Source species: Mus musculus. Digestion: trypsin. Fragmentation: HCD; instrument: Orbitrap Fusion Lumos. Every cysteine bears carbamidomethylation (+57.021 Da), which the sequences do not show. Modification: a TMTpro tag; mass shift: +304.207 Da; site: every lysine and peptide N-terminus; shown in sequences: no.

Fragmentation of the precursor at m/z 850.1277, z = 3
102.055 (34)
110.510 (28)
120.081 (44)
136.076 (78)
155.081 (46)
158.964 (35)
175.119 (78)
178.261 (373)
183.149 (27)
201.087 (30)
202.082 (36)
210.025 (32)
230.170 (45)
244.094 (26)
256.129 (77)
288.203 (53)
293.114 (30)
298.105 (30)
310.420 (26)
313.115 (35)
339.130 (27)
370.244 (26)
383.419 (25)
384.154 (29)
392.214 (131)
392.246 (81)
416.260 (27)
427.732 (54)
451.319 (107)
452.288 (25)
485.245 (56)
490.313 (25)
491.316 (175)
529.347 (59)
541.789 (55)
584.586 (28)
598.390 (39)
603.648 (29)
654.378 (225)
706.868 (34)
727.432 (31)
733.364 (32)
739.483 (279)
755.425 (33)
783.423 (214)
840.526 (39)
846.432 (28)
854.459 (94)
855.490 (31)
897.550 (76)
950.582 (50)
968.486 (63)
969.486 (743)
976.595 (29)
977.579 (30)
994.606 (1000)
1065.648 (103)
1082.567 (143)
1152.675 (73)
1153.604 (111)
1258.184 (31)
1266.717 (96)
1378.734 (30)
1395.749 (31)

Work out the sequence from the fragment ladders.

The precursor appears at m/z 850.1277 with charge 3+; its neutral mass is 2547.361 Da.

y series (read from the C-terminus; start 19.018, water plus a proton):
y1 175.119: +156.101 = R
y2 288.203: +113.084 = L/I
y3 416.260: +128.057 = Q
y4 529.347: +113.087 = L/I
y6 739.483: +210.136 = possibly L/I + P (order not shown)
y7 840.526: +101.043 = T
y8 897.550: +57.024 = G
y9 994.606: +97.056 = P
y10 1065.648: +71.042 = A
y11 1152.675: +87.027 = S
y12 1266.717: +114.042 = N
y13 1395.749: +129.032 = E
Final y -> MH+: 1152.62 = an unassigned stretch

b series, N-terminal end first, starting from the mass of a proton (1.007):
b1 392.246: +391.239 = S with the terminal +304.21
b2 491.316: +99.070 = V
b3 654.378: +163.062 = Y
b4 783.423: +129.045 = E
b5 854.459: +71.036 = A
b6 969.486: +115.027 = D
b7 1082.567: +113.081 = L/I
b8 1153.604: +71.037 = A

The steps fix SVYEADLAENSAPGT{210.136}LQLR, where a mass stands for residues that they leave open. Read L as L or I.

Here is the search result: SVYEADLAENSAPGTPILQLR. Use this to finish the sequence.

PI weighs 210.137, for the gap of 210.136.
The peptide's calculated mass is 2547.351 Da.

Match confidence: 99%
Labelled peaks: y1 175.119 | y2 288.203 | y3 416.260 | y4 529.347 | y6 739.483 | y6++ 370.244 | y7 840.526 | y8 897.550 | y9 994.606 | y10 1065.648 | y11 1152.675 | y12 1266.717 | y13 1395.749 | b1 392.246 | b2 491.316 | b3 654.378 | b4 783.423 | b5 854.459 | b6 969.486 | b7 1082.567 | b8 1153.604 | y9-H2O 976.595 | y9-NH3 977.579 | y13-NH3 1378.734 | a4 755.425 | internal PG 155.081 | internal EA 201.087 | internal NS 202.082 | internal EN 244.094 | internal SAP 256.129 | internal YE 293.114 | internal PILQ 452.288 | immonium E 102.055 | immonium Y 136.076